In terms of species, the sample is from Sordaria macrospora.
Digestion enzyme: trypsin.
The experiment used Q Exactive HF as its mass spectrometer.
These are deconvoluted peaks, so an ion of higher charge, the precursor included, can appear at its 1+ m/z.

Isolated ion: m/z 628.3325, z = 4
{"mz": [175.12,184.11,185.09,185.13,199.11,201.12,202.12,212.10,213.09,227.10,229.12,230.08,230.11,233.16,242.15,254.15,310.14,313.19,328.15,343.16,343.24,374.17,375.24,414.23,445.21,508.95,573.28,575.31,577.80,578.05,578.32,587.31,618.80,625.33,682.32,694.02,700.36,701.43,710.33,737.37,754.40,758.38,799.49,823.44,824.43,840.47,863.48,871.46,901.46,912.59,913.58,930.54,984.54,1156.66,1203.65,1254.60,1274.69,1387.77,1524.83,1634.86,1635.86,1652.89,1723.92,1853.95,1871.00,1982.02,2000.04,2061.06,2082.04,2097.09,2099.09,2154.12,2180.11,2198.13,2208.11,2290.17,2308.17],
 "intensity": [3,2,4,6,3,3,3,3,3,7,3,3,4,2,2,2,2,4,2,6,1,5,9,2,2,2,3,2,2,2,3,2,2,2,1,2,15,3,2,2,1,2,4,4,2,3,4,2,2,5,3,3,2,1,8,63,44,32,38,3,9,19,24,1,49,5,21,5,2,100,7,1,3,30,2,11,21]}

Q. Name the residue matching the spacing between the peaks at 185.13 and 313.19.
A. The residue mass of glutamine (Q) is 128.06, which matches the gap of 128.06.

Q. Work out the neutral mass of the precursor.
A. The calculation (m/z − 1.00728) × 4 returns 2509.301 Da.

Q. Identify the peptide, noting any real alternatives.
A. ALQTPEFAQHIASYIPRPDLSR
Assignment confidence: 0.99

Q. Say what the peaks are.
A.
2097.09: y18
1871.00: y16
1274.69: y11
1524.83: y13
1387.77: y12
2198.13: y19
1723.92: y15
2000.04: y17
2308.17: y20-H2O
1652.89: y14
375.24: y3
1635.86: y14-NH3
1203.65: y10
227.10: int PE
185.13: b2
1982.02: y17-H2O
374.17: int PEF
823.44: y7-NH3
185.09: int PD-CO
313.19: b3
230.11: int QT
212.10: int QT-H2O
175.12: y1
229.12: int DL
199.11: int TP
840.47: y7
213.09: int PD
201.12: int LS
202.12: int QT-CO
242.15: int LQ
508.95: y13³⁺
710.33: int PEFAQH
445.21: int PEFA
310.14: int TPE-H2O
328.15: int TPE
587.31: y5
414.23: b4
754.40: y13-NH3²⁺
1853.95: y16-NH3